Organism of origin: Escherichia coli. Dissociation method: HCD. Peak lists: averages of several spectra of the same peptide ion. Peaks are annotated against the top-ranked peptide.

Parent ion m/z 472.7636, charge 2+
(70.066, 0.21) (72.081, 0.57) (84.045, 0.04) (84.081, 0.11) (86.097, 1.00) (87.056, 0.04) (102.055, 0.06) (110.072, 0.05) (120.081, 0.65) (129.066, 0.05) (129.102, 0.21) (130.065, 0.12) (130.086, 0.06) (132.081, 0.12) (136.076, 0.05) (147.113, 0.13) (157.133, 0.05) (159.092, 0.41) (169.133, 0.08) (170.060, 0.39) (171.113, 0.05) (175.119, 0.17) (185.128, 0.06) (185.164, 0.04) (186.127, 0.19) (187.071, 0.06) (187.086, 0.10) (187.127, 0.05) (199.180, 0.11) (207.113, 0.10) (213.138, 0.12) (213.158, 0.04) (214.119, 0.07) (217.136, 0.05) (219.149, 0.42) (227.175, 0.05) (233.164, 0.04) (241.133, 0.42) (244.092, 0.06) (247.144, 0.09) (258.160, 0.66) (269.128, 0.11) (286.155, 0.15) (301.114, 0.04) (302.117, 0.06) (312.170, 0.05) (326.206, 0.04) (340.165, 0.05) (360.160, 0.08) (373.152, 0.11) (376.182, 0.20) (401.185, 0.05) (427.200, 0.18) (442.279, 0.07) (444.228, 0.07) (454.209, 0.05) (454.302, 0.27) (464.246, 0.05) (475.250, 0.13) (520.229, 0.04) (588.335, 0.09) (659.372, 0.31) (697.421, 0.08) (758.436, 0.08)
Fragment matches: 86.097 Imm-L/I | 258.160 a2 | 72.081 Imm-V | 159.092 Imm-W | 659.372 y7 | 129.102 y1-H2O | 376.182 y4 | 286.155 b2 | 147.113 y1 | 475.250 y5 | 84.081 Imm-K-NH3 | 588.335 y6 | 758.436 y8 | 214.119 internal VGG | 130.086 y1-NH3 | 464.246 parent-NH3^2
First choice: WVALVGGDK
Match confidence: confident
Calculated monoisotopic mass: 943.5127 Da | Explained intensity: 43%